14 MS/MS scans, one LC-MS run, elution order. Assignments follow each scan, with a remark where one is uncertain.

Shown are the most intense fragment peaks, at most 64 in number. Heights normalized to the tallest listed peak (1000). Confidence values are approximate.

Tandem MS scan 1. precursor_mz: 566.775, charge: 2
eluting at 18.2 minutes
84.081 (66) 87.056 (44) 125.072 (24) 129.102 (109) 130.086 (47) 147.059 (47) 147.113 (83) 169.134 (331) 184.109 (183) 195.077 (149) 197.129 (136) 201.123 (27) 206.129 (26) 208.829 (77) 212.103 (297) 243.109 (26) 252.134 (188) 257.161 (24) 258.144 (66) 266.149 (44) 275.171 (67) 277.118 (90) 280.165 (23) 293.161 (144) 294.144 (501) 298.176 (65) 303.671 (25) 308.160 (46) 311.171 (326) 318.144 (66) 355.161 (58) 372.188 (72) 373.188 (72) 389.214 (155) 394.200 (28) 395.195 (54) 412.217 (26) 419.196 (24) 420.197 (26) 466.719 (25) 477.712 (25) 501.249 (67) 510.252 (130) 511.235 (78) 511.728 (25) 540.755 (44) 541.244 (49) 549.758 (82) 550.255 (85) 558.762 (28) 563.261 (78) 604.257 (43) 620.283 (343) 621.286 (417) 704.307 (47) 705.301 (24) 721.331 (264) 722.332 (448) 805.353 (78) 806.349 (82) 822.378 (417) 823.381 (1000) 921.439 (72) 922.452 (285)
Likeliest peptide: NPVTTGC(+71.04)NQK
Posterior probability: 90%
Runners-up: none
Mods: propionamide on C7
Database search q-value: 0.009
Assignments: y1+ (147.113); y2+ (275.171); y3+ (389.214); y4+ (563.261); y5+ (620.283); y6+ (721.331); y7+ (822.378); y8+ (921.439); b2+ (212.103); b3+ (311.171); b4+ (412.217); y1-H2O+ (129.102); y1-NH3+ (130.086); y2-H2O+ (257.161); y2-NH3+ (258.144); y3-NH3+ (372.188); y6-NH3+ (704.307); y7-NH3+ (805.353); b2-NH3+ (195.077); b3-H2O+ (293.161); b3-NH3+ (294.144); b4-NH3+ (395.195); a1+ (87.056); a2+ (184.109); internal-PV-CO (169.134); internal-PV (197.129); internal-VT (201.123); internal-NQ (243.109); internal-PVT-H2O (280.165); internal-PVT (298.176); immonium K-NH3 (84.081); y7-NH3+ isotope (806.349)

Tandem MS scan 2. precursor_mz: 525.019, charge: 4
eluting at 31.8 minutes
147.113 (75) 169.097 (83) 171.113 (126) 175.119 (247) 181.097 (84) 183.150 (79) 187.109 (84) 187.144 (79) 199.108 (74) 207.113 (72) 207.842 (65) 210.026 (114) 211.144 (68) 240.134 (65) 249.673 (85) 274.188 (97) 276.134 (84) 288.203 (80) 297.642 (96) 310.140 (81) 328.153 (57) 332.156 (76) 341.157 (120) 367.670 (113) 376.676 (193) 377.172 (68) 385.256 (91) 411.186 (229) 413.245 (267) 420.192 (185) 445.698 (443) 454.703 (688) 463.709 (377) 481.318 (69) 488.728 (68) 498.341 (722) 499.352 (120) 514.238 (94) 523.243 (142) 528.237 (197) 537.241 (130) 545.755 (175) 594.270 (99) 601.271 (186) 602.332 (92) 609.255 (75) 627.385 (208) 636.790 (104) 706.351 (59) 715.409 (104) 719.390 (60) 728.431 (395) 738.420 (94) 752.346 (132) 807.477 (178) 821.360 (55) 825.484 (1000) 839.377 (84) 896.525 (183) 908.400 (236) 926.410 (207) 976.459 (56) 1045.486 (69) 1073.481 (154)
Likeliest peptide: GRHQDSASSFQAPTEPIVR(+14.02)
Posterior probability: 40%
Runners-up: none
Assignments: y2+ (288.203); y4+ (498.341); y4++ (249.673); y5+ (627.385); y6+ (728.431); y7+ (825.484); y7++ (413.245); y8+ (896.525); b5+ (594.270); b5++ (297.642); b6++ (341.157); b7+ (752.346); b7++ (376.676); b8+ (839.377); b8++ (420.192); b9+ (926.410); b9++ (463.709); b10+ (1073.481); b10++ (537.241); b11++ (601.271); b12++ (636.790); y4-NH3+ (481.318); y7-H2O+ (807.477); b7-H2O++ (367.670); b8-H2O+ (821.360); b8-H2O++ (411.186); b9-H2O+ (908.400); b9-H2O++ (454.703); b10-H2O++ (528.237); a10+ (1045.486); internal-AP (169.097); internal-PT-CO (171.113); internal-PT-H2O (181.097); internal-PI-CO (183.150); internal-PT (199.108); internal-PI (211.144); internal-FQ (276.134); internal-PTE-H2O (310.140); internal-PTE (328.153)

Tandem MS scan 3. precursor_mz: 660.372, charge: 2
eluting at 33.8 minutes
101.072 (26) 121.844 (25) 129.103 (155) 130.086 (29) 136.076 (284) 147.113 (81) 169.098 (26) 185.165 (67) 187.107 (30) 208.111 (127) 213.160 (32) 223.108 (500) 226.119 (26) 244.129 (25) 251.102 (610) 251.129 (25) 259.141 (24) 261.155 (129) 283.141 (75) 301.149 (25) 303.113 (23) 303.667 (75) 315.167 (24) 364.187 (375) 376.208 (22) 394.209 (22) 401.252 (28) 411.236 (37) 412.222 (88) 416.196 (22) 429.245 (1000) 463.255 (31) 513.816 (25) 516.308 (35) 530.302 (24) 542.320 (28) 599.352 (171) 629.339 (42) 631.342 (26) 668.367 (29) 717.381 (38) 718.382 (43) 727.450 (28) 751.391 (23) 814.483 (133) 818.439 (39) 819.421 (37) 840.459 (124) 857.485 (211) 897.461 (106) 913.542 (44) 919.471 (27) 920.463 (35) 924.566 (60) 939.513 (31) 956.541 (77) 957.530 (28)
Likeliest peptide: SYLVSK(+43.01)GIPANK
Posterior probability: 85%
Runners-up: none
Mods: carbamylation on K6
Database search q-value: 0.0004
Assignments: y1+ (147.113); y2+ (261.155); y4+ (429.245); y6+ (599.352); y8+ (857.485); y9+ (956.541); b2+ (251.102); b3+ (364.187); b4+ (463.255); b10++ (530.302); y1-H2O+ (129.103); y1-NH3+ (130.086); y2-NH3+ (244.129); y3-NH3+ (315.167); y4-H2O+ (411.236); y4-NH3+ (412.222); y8-NH3+ (840.459); y9-NH3+ (939.513); a2+ (223.108); internal-PA (169.098); internal-LV-CO (185.165); internal-VS (187.107); internal-LV (213.160); internal-SK(+43.01) (259.141); internal-PAN (283.141); immonium Y (136.076)

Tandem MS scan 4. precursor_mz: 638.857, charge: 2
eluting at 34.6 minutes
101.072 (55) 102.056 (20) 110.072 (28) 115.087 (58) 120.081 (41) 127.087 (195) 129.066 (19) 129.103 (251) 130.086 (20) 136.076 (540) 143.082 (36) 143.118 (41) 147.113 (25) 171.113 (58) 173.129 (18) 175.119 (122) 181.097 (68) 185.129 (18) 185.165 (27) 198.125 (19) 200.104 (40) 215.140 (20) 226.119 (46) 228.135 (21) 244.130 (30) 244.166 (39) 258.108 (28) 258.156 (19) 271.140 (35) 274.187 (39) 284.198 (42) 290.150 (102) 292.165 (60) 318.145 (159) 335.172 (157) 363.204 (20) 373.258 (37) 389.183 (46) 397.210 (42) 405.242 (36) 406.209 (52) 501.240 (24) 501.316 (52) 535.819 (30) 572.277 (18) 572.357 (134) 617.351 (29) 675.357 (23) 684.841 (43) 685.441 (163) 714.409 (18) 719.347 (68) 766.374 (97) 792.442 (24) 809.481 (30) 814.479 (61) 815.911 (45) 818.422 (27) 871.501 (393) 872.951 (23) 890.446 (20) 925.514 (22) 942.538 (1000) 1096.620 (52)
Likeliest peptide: YK(+43.01)AGELAQVVR
Posterior probability: 65%
Runners-up: (+43.01)-YKAGELAQVVR (confidence 20%)
Same sequence; the site is what is uncertain.
Assignments (best match): y1+ (175.119); y2+ (274.187); y3+ (373.258); y4+ (501.316); y5+ (572.357); y6+ (685.441); y7+ (814.479); y8+ (871.501); y9+ (942.538); b2+ (335.172); b3+ (406.209); y9-NH3+ (925.514); y10-NH3+ (1096.620); b2-NH3+ (318.145); b3-NH3+ (389.183); internal-AG (129.066); internal-LA (185.129); internal-AQ (200.104); internal-QV (228.135); internal-AGE (258.108); immonium Q (101.072); immonium E (102.056); immonium Y (136.076)

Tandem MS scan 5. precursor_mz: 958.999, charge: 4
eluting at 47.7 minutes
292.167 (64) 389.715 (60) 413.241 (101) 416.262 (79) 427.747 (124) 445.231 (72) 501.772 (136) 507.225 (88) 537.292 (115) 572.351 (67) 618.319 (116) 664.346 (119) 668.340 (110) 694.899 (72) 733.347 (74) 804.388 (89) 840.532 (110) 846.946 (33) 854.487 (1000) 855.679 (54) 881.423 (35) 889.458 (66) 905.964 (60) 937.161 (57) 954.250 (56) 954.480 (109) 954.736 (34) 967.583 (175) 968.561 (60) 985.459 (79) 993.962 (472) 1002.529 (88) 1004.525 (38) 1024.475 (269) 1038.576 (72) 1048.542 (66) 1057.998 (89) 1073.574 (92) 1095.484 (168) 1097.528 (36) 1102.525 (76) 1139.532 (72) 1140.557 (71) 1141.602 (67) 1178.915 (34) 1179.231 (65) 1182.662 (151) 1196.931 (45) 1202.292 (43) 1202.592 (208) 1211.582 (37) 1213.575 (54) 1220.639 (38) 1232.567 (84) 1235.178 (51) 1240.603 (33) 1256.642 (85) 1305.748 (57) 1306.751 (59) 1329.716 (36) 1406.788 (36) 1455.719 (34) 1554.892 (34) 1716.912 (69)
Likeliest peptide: LLADIDAGRLPAVTFYKPQGNLNMHAGYADIASGDR selected as M+2
Posterior probability: 90%
Runners-up: none
Mods: none
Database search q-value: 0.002
Assignments: y6+ (618.319); y7+ (733.347); y8+ (804.388); y10+ (1024.475); y12+ (1232.567); y19++ (993.962); y20++ (1057.998); y21++ (1139.532); y31+++ (1102.525); b4+ (413.241); b10+ (1038.576); b13+ (1305.748); b14+ (1406.788); b16+ (1716.912); y19-NH3++ (985.459); b14-H2O++ (694.899); parent-NH3++++ (954.250); b13+ isotope (1306.751)

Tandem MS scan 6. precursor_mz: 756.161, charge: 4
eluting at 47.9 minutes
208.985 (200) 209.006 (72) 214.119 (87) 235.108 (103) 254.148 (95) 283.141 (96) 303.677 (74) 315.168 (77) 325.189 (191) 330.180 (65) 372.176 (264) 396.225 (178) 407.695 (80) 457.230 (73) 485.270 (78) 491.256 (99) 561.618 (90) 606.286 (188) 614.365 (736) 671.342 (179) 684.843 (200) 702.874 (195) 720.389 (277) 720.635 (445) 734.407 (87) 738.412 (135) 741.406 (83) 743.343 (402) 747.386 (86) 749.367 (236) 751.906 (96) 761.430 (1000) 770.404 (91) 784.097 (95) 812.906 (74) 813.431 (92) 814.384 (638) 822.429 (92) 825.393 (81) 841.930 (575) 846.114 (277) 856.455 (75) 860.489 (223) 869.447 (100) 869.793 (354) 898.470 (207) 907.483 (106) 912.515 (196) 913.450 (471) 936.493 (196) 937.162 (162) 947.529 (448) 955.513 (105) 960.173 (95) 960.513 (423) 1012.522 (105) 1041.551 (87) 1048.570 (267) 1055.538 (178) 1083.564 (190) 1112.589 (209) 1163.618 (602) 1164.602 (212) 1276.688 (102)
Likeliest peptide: AAASLAADKLAELIGKEGEVAVVAHDQTSR selected as M+1
Posterior probability: 99%
Runners-up: none
Mods: none
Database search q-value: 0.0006
Assignments: y4+ (491.256); y5+ (606.286); y6+ (743.343); y6++ (372.176); y7+ (814.384); y7++ (407.695); y8+ (913.450); y8++ (457.230); y9+ (1012.522); y10+ (1083.564); y13++ (684.843); y14++ (749.367); y15++ (813.431); y16++ (841.930); y16+++ (561.618); y17++ (898.470); y21+++ (741.406); y22+++ (784.097); y23+++ (822.429); y24+++ (846.114); y25+++ (869.793); y26+++ (907.483); y27+++ (936.493); y28+++ (960.173); y28++++ (720.389); b3+ (214.119); b6+ (485.270); b8+ (671.342); b10+ (912.515); b12+ (1112.589); y11-H2O+ (1164.602); b4-H2O+ (283.141); b5-H2O+ (396.225); b20-H2O++ (960.513); internal-ADK (315.168); y28++++ isotope (720.635)

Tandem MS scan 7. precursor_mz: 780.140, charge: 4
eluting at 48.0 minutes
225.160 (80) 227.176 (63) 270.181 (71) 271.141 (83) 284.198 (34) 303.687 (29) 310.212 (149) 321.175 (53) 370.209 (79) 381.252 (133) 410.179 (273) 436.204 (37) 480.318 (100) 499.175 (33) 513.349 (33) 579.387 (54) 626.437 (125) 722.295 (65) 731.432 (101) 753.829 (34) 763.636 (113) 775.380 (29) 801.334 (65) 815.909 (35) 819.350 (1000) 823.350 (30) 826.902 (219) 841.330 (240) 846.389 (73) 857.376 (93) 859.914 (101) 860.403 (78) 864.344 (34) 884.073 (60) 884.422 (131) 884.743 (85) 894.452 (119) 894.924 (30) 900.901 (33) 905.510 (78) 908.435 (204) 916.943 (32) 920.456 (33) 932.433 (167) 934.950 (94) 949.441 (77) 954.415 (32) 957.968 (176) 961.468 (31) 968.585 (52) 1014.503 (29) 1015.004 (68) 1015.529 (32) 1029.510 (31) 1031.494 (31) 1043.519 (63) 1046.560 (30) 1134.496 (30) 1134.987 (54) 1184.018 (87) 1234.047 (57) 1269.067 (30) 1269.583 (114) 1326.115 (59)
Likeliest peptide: LGVPVIAVVDTNHSPEGVDYVIPGNDDSSK plus an aluminium ion in place of three protons (+23.958 Da), site not determined
Posterior probability: 40%
Runners-up: none
Assignments: y3+ (321.175); y4+ (436.204); y7+ (722.295); y8+ (819.350); y8++ (410.179); y9+ (932.433); y10+ (1031.494); y16++ (846.389); y23+++ (823.350); y25+++ (884.743); b3+ (270.181); b6+ (579.387); b16++ (826.902); y8-H2O+ (801.334); y18-H2O++ (949.441); internal-VIA (284.198); internal-PVI (310.212); internal-PVIA (381.252); internal-PVIAV (480.318); internal-PGNDD (499.175)

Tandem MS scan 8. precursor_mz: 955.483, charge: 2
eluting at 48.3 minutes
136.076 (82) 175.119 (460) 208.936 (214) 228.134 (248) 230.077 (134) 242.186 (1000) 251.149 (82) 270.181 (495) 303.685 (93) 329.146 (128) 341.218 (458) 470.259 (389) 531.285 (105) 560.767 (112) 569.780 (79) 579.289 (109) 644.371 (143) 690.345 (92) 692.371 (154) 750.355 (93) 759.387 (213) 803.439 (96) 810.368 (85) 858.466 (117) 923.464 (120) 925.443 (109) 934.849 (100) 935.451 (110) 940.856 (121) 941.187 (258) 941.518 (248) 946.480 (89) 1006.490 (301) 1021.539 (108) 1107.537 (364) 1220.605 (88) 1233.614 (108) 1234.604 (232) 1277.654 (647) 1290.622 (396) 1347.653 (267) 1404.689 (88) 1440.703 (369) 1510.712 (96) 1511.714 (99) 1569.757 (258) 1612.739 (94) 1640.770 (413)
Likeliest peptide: (+57.02)-VIAEYGLTAQDLGFAER
Posterior probability: 70%
Runners-up: none
Assignments: y1+ (175.119); y5+ (579.289); y6+ (692.371); y8+ (935.451); y9+ (1006.490); y10+ (1107.537); y11+ (1220.605); y12+ (1277.654); y13+ (1440.703); y14+ (1569.757); y15+ (1640.770); b2+ (270.181); b3+ (341.218); b4+ (470.259); b6+ (690.345); b7+ (803.439); a2+ (242.186); parent-H2O++ (946.480); immonium Y (136.076)

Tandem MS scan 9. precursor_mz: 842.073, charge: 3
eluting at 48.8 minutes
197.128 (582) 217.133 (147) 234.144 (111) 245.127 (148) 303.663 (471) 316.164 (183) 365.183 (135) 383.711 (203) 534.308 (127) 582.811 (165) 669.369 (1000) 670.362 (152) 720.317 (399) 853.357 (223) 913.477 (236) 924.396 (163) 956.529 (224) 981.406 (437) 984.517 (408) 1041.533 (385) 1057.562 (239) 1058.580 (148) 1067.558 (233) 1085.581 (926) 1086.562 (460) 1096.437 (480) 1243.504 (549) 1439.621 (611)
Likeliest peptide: NLREGVPFATPVFDGATEE(+14.02)EM(+15.99)GK
Posterior probability: 10%
Runners-up: NLREGVPFATPVFDGATEEE(+14.02)M(+15.99)GK (confidence 10%); NLREGVPFATPVFDGATE(+14.02)EEM(+15.99)GK (confidence 10%); NLREGVPFATPVFDGATEEEM(+15.99)GK(+14.02) (confidence 5%)
Same sequence; the site is what is uncertain.
Assignments (best match): y7+ (853.357); y8+ (924.396); y9+ (981.406); y10+ (1096.437); y11+ (1243.504); y13+ (1439.621); y13++ (720.317); b6+ (669.369); b7++ (383.711); b8+ (913.477); b9+ (984.517); b10+ (1085.581); b10-H2O+ (1067.558); b11-H2O++ (582.811); a9+ (956.529); internal-VP (197.128); internal-PF-CO (217.133); internal-PF (245.127); internal-PFA (316.164)

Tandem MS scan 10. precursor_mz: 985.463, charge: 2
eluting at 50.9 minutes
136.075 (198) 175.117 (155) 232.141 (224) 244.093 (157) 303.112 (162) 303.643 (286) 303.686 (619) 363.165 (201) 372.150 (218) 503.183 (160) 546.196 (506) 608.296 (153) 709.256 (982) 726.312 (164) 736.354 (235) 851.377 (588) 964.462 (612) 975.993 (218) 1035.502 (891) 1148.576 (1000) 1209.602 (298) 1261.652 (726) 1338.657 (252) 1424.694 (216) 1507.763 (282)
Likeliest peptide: (+43.01)-MQDQYILALDQGTTSSR
Posterior probability: 85%
Runners-up: none
Mods: carbamylation on the N-terminus
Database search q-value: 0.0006
Assignments: y1+ (175.117); y6+ (608.296); y7+ (736.354); y8+ (851.377); y9+ (964.462); y10+ (1035.502); y11+ (1148.576); y12+ (1261.652); b2+ (303.112); b4+ (546.196); b5+ (709.256); internal-QD (244.093); internal-QDQ (372.150); immonium Y (136.075)

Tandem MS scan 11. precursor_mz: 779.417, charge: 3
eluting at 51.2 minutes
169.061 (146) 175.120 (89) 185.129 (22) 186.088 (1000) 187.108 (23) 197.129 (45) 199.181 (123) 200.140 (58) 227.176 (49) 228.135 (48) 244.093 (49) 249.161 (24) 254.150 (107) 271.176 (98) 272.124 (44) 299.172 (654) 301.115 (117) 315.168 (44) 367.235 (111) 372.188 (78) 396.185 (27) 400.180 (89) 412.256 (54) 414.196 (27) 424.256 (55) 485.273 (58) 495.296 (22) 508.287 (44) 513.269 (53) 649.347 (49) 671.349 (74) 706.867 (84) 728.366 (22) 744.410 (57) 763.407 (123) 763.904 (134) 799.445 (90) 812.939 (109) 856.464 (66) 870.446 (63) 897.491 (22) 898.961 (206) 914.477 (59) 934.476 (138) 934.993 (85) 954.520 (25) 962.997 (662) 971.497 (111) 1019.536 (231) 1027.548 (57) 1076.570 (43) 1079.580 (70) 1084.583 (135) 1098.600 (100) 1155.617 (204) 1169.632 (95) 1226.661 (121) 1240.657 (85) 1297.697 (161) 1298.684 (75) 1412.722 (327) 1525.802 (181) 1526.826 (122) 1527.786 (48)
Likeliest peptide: ANLLGAGDVLDAAALD(+57.02)KYSFVR
Posterior probability: 60%
Runners-up: ANLLGAGDVLDAAALDK(+57.02)YSFVR (confidence 10%)
Same sequence; the site is what is uncertain.
Assignments (best match): y1+ (175.120); y4+ (508.287); y5+ (671.349); y6+ (799.445); y7+ (971.497); y8+ (1084.583); y9+ (1155.617); y10+ (1226.661); y11+ (1297.697); y11++ (649.347); y12+ (1412.722); y12++ (706.867); y13+ (1525.802); y13++ (763.407); y14++ (812.939); y15++ (870.446); y16++ (898.961); y17++ (934.476); y18++ (962.997); y19++ (1019.536); b2+ (186.088); b3+ (299.172); b4+ (412.256); b2-NH3+ (169.061); a3+ (271.176); internal-AL (185.129); internal-LL-CO (199.181); internal-NL-CO (200.140); internal-LL (227.176); internal-NL (228.135); internal-AGD (244.093); internal-GDV (272.124); internal-GAGD (301.115); internal-ALD(+57.02)K (485.273); y13++ isotope (763.904)

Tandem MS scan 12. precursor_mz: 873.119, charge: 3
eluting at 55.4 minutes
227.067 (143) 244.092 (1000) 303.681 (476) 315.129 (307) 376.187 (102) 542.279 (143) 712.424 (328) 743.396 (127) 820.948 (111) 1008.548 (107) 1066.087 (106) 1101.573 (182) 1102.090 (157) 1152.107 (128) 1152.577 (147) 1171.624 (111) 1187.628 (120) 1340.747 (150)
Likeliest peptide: DQATADFLDLWGLSDKQ(+0.98)PLNQIK
Posterior probability: 55%
Runners-up: DQATADFLDLWGLSDKQPLN(+0.98)QIK (confidence 10%); DQATADFLDLWGLSDKQPLNQIK selected as M+1 (confidence 10%)
Assignments (best match): y6+ (712.424); y10+ (1171.624); y14++ (820.948); y17++ (1008.548); y19++ (1101.573); y20++ (1152.107); y21++ (1187.628); b2+ (244.092); b3+ (315.129); b2-NH3+ (227.067); internal-DFL (376.187)

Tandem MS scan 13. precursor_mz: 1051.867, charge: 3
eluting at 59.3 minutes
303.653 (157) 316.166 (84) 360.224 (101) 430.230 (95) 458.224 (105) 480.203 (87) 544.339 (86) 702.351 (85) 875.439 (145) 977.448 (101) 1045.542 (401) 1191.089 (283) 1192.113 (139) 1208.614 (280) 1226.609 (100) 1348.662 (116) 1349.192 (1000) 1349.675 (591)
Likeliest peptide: AVEGTPFAPLAEQMTGPLIYGISEDAIAAAK with a sodium ion in place of a proton (+21.982 Da); the site is not settled
Posterior probability: 40%
Runners-up: none
Assignments: y4+ (360.224); y6+ (544.339); y9+ (875.439); y11+ (1045.542); y12+ (1208.614); y23++ (1191.089); y24++ (1226.609); y26++ (1348.662); b5+ (458.224); b7+ (702.351)

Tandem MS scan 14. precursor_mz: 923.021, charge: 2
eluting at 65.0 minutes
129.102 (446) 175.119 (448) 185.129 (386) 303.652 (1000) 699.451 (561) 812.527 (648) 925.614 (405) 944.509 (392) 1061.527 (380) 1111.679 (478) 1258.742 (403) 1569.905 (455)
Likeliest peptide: LAESGQFDALIALGAVIR selected as M+1
Posterior probability: 90%
Runners-up: none
Mods: none
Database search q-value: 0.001
Assignments: y1+ (175.119); y7+ (699.451); y8+ (812.527); y9+ (925.614); y11+ (1111.679); y12+ (1258.742); b2+ (185.129)

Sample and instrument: The material is from Burkholderia sp. H5.7(2011). The digesting enzyme was trypsin. The mass spectrometer was Q Exactive.